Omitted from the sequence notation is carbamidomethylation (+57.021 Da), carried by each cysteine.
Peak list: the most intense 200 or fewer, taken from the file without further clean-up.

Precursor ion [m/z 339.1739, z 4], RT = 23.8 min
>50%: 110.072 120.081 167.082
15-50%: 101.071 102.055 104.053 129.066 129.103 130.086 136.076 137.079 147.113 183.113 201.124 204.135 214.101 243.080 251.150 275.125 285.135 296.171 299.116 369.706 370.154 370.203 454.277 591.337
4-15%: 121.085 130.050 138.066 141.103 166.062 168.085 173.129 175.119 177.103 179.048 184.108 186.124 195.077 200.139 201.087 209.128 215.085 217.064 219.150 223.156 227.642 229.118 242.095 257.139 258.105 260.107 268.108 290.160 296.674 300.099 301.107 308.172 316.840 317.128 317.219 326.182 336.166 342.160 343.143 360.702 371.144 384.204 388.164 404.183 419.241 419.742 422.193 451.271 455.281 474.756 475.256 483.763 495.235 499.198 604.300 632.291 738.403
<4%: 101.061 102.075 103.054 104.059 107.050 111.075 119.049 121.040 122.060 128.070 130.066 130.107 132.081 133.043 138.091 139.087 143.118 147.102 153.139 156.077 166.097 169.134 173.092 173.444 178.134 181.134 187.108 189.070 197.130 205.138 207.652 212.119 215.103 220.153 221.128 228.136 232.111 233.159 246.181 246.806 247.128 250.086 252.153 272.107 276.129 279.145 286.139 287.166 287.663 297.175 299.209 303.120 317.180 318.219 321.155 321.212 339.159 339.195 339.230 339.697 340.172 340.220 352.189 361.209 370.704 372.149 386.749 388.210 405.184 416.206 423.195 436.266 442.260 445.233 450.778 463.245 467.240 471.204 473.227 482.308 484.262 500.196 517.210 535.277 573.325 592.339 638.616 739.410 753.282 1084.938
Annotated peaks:
| m/z | ion |
|---|---|
| 147.113 | y_1 +K |
| 204.135 | y_2 +G |
| 317.219 | y_3 +L |
| 454.277 | y_4 +H |
| 227.642 | y_4 2+ |
| 591.337 | y_5 +H |
| 296.171 | y_5 2+ |
| 738.403 | y_6 +F |
| 369.706 | y_6 2+ |
| 246.806 | y_6 3+ |
| 419.241 | y_7 2+ +V |
| 483.763 | y_8 2+ +E |
| 260.107 | b_2 +QM |
| 317.128 | b_3 +G |
| 388.164 | b_4 +A |
| 517.210 | b_5 +E |
| 129.103 | y_1-H2O |
| 130.086 | y_1-NH3 |
| 186.124 | y_2-H2O |
| 187.108 | y_2-NH3 |
| 299.209 | y_3-H2O |
| 436.266 | y_4-H2O |
| 474.756 | y_8-H2O 2+ |
| 604.300 | y_11-H2O 2+ |
| 242.095 | b_2-H2O |
| 243.080 | b_2-NH3 |
| 299.116 | b_3-H2O |
| 300.099 | b_3-NH3 |
| 370.154 | b_4-H2O |
| 499.198 | b_5-H2O |
| 101.071 | a_1 |
| 232.111 | a_2 |
| 129.066 | int. GA |
| 173.092 | int. AE-CO |
| 189.070 | int. MG |
| 201.087 | int. AE |
| 201.124 | int. EV-CO |
| 223.156 | int. HL-CO |
| 229.118 | int. EV |
| 247.128 | int. HH-CO |
| 251.150 | int. HL |
| 257.139 | int. FH-CO |
| 275.125 | int. HH |
| 285.135 | int. FH |
| 308.172 | int. HLG |
| 384.204 | int. VFH |
| 388.210 | int. HHL |
| 422.193 | int. FHH |
| 445.233 | int. HHLG |
| 535.277 | int. FHHL |
| 102.055 | imm. E |
| 104.053 | imm. M |
| 110.072 | imm. H |
| 120.081 | imm. F |
| 102.075 | a_1 M+1 |
| 111.075 | imm. H M+1 |
| 121.085 | imm. F M+1 |
| 205.138 | y_2 M+1 |
| 252.153 | int. HL M+1 |
| 276.129 | int. HH M+1 |
| 286.139 | int. FH M+1 |
| 296.674 | y_5 2+ M+1 |
| 297.175 | y_5 2+ M+2 |
| 318.219 | y_3 M+1 |
| 419.742 | y_7 2+ M+1 |
| 423.195 | int. FHH M+1 |
| 455.281 | y_4 M+1 |
| 484.262 | y_8 2+ M+1 |
| 592.339 | y_5 M+1 |
| 739.410 | y_6 M+1 |
Best hit: QMGAEVFHHLGK
Est. probability: 0.99
Chemical formula: C60H92N18O16S | Monoisotopic mass: 1352.6659 Da | Explained intensity: 62% | Peptide ends: one end was not made by the enzyme | Order taken from the database: Q1-M2

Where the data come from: Protease for the digest: trypsin. The measurements used Q Exactive HF as the mass spectrometer and HCD for fragmentation.